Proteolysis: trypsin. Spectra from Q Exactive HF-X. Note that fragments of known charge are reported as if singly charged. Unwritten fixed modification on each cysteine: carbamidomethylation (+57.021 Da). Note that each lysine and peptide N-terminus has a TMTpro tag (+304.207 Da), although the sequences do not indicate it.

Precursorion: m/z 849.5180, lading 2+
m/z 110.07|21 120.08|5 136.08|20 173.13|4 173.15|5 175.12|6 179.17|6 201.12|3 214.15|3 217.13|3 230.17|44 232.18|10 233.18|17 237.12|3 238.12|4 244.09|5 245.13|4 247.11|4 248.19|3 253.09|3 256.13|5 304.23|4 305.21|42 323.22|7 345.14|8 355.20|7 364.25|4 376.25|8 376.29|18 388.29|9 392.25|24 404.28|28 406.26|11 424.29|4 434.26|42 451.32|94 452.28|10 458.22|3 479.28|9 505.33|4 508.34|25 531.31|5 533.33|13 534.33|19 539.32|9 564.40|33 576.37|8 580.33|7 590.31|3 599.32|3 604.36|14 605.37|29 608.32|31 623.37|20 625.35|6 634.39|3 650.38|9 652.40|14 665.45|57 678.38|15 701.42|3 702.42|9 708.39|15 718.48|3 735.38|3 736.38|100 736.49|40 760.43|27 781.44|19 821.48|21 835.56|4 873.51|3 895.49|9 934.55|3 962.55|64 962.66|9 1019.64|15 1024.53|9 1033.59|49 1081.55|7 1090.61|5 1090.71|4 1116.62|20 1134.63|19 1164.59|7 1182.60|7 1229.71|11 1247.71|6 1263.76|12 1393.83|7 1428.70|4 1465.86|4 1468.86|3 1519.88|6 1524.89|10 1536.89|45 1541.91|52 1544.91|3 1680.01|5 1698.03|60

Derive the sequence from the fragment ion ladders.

With m/z 849.5180 and charge 2+, the precursor has a neutral mass of 1697.021 Da.

y fragments, read from the C-terminus, starting with one water and one proton (19.018):
y1 451.32: +432.30 = K(+304.21)
y2 564.40: +113.08 = L/I
y3 665.45: +101.05 = T
y4 736.49: +71.04 = A
y6 962.66: +226.17 = a mass that would fit L/I + L/I
y7 1090.71: +128.05 = Q
MH+ - last y ion: 607.32 = a gap, left open

Take a proton (1.007) as the start and read the b series from the N-terminus:
b1 392.25: +391.24 = S with the terminal +304.21
b2 479.28: +87.03 = S
b3 608.32: +129.04 = E
b4 736.38: +128.06 = Q
b6 962.55: +226.17 = a mass that would fit L/I + L/I
b7 1033.59: +71.04 = A
b8 1134.63: +101.04 = T
b9 1247.71: +113.08 = L/I
Subtract the last b ion from the whole peptide (MH+, less water): 432.31 = K(+304.21)

Together the steps give SSEQ<226.17>ATLK, with each open stretch written as its mass. I and L are not distinguished.

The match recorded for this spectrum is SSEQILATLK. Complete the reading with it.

The gap of 226.17 is IL, calculated 226.168.
Whole peptide: calculated 1697.022 Da, measured 1697.021.

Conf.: 99%
Marked peaks: 736.38 is b4, 451.32 is y1, 962.55 is b6, 1698.03 is p, 665.45 is y3, 1033.59 is b7, 305.21 is tag ion, 736.49 is y4, 564.40 is y2, 608.32 is b3, 392.25 is b1, 1116.62 is b8-H2O, 1134.63 is b8, 708.39 is a4, 1229.71 is b9-H2O, 479.28 is b2, 962.66 is y6, 345.14 is int. SEQ, 580.33 is a3, 1247.71 is b9, 364.25 is a1, 1090.71 is y7, 718.48 is y4-H2O, 590.31 is b3-H2O, 934.55 is a6, 458.22 is int. SEQI